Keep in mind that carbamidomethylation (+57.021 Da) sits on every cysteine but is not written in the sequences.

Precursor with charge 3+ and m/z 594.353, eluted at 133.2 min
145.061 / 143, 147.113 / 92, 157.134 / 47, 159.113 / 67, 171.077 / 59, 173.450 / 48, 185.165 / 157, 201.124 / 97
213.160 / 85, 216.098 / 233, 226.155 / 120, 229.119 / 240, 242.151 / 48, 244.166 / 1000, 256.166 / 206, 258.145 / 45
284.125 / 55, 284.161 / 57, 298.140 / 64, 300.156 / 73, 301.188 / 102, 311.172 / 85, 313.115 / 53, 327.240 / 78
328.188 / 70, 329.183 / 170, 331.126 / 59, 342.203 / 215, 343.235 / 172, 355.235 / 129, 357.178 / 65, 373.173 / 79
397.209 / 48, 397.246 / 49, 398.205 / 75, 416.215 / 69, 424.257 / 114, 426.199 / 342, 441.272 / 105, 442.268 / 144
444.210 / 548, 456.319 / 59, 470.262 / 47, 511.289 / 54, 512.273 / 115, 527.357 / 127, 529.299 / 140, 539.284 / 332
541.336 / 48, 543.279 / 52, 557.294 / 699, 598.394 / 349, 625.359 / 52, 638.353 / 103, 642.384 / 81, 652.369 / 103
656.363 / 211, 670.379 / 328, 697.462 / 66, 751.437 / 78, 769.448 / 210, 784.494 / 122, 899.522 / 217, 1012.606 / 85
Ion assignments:
145.061,b_2
147.113,y_1
185.165,IV-CO internal
201.124,ID-CO internal
213.160,IV internal
216.098,b_3
226.155,y_2-H2O
229.119,ID internal
242.151,GAI internal
244.166,y_2
256.166,AAL internal
258.145,SVA internal
300.156,AID internal
301.188,a_4
311.172,b_4-H2O
328.188,VID internal
329.183,b_4
342.203,IDL internal
343.235,y_3
355.235,VAAL internal
357.178,GAID internal
373.173,DSVA internal
416.215,a_5
426.199,b_5-H2O
441.272,DLIV internal
444.210,b_5
456.319,y_4
527.357,y_5
529.299,a_6
539.284,b_6-H2O
557.294,b_6
598.394,y_6
642.384,a_7
652.369,b_7-H2O
670.379,b_7
697.462,y_7
751.437,b_8-H2O
769.448,b_8
784.494,y_8
899.522,y_9
1012.606,y_10
Hits:
- SGAIDLIVIDSVAALVPK	99%
Calculated monoisotopic mass: 1780.0346 Da
Matched intensity: 82%
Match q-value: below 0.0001
Precursor neutral mass: 1780.037 Da

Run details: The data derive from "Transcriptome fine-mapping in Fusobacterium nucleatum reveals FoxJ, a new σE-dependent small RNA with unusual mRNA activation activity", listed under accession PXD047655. Species of origin: Fusobacterium nucleatum subsp. nucleatum ATCC 23726. Sample conditions: strain: ATCC 23726; material: cells; genome: NZ_CP028109.1. Protease used: trypsin. For these measurements the instrument was Orbitrap Fusion and fragmentation was done by HCD.